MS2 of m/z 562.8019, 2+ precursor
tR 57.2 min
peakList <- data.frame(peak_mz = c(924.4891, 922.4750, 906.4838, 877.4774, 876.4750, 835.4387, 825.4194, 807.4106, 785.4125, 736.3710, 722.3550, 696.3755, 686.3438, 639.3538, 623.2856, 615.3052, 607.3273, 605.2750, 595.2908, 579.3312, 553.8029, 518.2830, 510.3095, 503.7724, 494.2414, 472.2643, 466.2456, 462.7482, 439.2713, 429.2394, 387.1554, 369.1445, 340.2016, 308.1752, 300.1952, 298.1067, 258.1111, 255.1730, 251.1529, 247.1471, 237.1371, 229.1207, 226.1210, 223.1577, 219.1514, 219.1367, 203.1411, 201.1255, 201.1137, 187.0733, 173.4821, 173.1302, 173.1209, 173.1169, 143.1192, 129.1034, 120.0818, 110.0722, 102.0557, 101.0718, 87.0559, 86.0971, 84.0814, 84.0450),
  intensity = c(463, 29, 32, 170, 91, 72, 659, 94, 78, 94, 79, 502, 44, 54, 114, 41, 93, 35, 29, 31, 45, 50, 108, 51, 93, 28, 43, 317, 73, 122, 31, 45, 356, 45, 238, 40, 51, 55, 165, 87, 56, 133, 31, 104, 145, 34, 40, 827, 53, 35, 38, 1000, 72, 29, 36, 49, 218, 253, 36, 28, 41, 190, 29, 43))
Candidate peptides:
1. SLVEGEAVHLA, probability 99%
Mods: none
Chemical formula: C49H81N13O17
Monoisotopic mass: 1123.5873 Da
Error: +1.7 ppm
Matched intensity: 75%
Bonds covered: 9 of 10
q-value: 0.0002
Observed mass: 1123.589 Da
Explained peaks: 173.1302 [a2], 201.1255 [b2], 825.4194 [y8], 696.3755 [y7], 924.4891 [y9], 340.2016 [y3], 462.7482 [y9++], 110.0722 [imm. H], 300.1952 [b3], 86.0971 [imm. L/I], 251.1529 [int HL], 229.1207 [int VE], 429.2394 [b4], 510.3095 [y5], 223.1577 [int HL-CO], 807.4106 [y8-H2O], 785.4125 [b8], 439.2713 [y4], 237.1371 [int VH], 639.3538 [y6], 258.1111 [int GEA], 518.2830 [b10++], 553.8029 [prec-H2O++], 308.1752 [int AVH], 686.3438 [b7], 84.0450 [imm. E-H2O], 615.3052 [b6], 203.1411 [y2], 102.0557 [imm. E], 187.0733 [int EG], 906.4838 [y9-H2O], 387.1554 [int EGEA], 922.4750 [b9]

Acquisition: Sample organism: Homo sapiens. Sample conditions: run type: fraction series; strain: SK-N-MC expressing HLA-A*02:01; material: cells; health: Ewing sarcoma; treatment: interferon gamma; dose: 100 IU/mL; time: 24 h; extract: HLA class I peptides (bb7.2 immunoprecipitation); fraction: 9. The peptides were analyzed without enzymatic digestion. MS/MS on Orbitrap Fusion, fragmentation by HCD.